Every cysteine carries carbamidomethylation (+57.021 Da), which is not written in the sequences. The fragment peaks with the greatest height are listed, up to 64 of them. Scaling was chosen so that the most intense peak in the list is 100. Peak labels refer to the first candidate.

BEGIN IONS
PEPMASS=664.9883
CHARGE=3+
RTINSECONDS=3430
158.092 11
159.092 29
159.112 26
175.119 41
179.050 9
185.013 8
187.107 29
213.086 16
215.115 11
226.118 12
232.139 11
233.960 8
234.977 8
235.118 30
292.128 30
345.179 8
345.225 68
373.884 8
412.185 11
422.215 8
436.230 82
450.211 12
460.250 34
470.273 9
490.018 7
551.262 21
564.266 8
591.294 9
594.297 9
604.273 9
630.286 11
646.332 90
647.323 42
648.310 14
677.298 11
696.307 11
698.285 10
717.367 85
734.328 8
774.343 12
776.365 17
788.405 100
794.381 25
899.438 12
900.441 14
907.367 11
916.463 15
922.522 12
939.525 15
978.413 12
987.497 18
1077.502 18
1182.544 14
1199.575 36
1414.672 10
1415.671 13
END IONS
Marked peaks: 158.09 [y1-NH3] | 159.09 [imm(W)] | 159.11 [a2] | 175.12 [y1] | 187.11 [b2] | 213.09 [PD internal] | 215.12 [y2-NH3] | 226.12 [b3-H2O] | 232.14 [y2] | 235.12 [PH internal] | 345.18 [b4] | 345.23 [y3] | 412.19 [QPDA internal] | 450.21 [PHSQ internal] | 460.25 [y4] | 591.29 [y11-H2O^2] | 630.29 [b13-NH3^2] | 646.33 [y5] | 648.31 [b7-H2O] | 717.37 [y6] | 776.37 [y14^2] | 788.41 [y7] | 794.38 [b8] | 899.44 [y8-NH3] | 916.46 [y8] | 987.50 [y9] | 1077.50 [b11] | 1182.54 [y11-NH3] | 1199.58 [y11] | 1414.67 [y13] | 1415.67 [y13 isotope]
Interpretation: VSGTPHSQPDAQAAWDLGR
Reliability: very high
PTMs: none; Theoretical neutral mass: 1991.9450 Da; Share of listed intensity explained: 69%; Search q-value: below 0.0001; Stretches of unproven order: V1-S2, G3-T4, S7-Q8, P9-D10

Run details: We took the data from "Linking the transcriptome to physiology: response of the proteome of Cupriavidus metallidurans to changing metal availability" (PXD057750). Source species: Cupriavidus metallidurans CH34. Protein digestion was performed with trypsin. Mass spectrometer Orbitrap Exploris 480, fragmentation HCD.